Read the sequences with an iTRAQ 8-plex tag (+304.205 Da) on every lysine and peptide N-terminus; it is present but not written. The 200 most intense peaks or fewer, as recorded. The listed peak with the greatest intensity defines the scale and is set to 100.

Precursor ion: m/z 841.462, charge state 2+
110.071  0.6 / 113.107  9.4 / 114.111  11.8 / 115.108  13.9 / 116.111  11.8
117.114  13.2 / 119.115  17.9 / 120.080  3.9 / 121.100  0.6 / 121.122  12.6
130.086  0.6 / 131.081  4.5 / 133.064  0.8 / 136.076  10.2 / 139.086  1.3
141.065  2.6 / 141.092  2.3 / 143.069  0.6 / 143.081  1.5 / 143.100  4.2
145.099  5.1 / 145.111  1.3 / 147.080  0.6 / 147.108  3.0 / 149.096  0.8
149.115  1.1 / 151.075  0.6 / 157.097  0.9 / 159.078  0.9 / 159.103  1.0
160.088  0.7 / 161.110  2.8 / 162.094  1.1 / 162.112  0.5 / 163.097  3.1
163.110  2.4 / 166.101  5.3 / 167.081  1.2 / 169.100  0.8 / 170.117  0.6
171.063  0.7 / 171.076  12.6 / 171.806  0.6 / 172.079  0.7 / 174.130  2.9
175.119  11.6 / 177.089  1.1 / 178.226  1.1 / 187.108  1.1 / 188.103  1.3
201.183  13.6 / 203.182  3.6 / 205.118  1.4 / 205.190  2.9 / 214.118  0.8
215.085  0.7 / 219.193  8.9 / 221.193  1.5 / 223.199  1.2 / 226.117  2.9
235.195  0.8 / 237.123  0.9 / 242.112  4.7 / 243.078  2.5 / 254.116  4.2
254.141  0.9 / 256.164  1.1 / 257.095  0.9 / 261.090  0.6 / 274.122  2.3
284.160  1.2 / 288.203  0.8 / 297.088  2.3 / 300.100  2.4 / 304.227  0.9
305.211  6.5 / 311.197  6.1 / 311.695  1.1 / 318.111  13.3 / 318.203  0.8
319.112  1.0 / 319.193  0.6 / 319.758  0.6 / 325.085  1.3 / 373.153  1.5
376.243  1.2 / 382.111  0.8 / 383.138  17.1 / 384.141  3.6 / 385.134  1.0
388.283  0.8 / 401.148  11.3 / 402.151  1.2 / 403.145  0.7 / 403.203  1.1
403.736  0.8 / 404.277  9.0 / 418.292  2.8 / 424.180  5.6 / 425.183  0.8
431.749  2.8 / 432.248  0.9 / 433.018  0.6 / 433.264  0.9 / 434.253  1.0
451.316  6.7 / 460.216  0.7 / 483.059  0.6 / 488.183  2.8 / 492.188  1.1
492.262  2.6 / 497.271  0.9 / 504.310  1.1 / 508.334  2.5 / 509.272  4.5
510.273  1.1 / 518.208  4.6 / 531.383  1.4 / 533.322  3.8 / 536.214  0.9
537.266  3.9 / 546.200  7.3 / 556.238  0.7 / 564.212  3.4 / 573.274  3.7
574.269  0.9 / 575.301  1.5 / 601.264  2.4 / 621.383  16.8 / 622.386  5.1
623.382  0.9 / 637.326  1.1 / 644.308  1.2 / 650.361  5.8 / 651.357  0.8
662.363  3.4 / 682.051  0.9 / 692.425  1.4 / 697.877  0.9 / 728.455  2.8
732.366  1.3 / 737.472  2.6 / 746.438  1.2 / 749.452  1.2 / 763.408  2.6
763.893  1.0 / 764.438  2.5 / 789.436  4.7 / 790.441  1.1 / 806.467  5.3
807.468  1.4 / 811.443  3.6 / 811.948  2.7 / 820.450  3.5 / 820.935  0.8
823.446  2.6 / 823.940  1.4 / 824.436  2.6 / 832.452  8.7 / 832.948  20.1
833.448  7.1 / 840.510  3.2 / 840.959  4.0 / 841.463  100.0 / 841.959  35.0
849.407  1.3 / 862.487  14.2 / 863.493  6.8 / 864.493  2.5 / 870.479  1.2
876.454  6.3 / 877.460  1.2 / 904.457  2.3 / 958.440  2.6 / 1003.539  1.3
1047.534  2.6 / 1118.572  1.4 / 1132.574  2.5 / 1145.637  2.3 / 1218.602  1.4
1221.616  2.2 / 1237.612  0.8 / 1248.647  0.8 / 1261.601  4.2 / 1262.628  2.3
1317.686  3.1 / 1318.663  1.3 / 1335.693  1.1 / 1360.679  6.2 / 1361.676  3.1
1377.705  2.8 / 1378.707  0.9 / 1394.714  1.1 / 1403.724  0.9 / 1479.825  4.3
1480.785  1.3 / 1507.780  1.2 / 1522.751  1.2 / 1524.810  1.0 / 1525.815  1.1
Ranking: {"VEEVDRFSQLR": "98%"}
Modified residues: only the fixed ones | Intensity explained: 45% | Bond coverage: 7 of 10 | Measured neutral mass: 1680.909 Da | Residues the ladder does not order: V4-D5, F7-Q9
Annotated peaks: reporter ion 113.11, reporter ion 114.11, reporter ion 115.11, reporter ion 116.11, reporter ion 117.11, reporter ion 119.12, reporter ion 121.12, y1 175.12, y2 288.20, whole tag 305.21, y6(2+) 403.74, b1 404.28, b2 533.32, y9(2+) 575.30, y5 650.36, b3 662.36, y6-NH3 789.44, y6-NH3 13C 790.44, y6 806.47, y6 13C 807.47, p-H2O(2+) 832.45, p-NH3(2+) 832.95, p-NH3(2+) 13C 833.45, p(2+) 841.46, p(2+) 13C 841.96, b5 876.45, b5 13C 877.46, y7-NH3 904.46, y8-NH3 1003.54, y9-NH3 1132.57, b8-H2O 1248.65, y10-NH3 1261.60, b9-NH3 1377.71, b9-NH3 13C 1378.71, b9 1394.71, b10 1507.78

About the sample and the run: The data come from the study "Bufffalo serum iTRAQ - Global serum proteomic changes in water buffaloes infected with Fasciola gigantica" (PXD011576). Sample from Bos taurus. Recorded for this sample: material: serum; extract: abundant protein depletion (ProteoMiner), tryptic peptides. Enzyme used for proteolysis: trypsin. The spectra come from LTQ Orbitrap, and fragmentation was by HCD.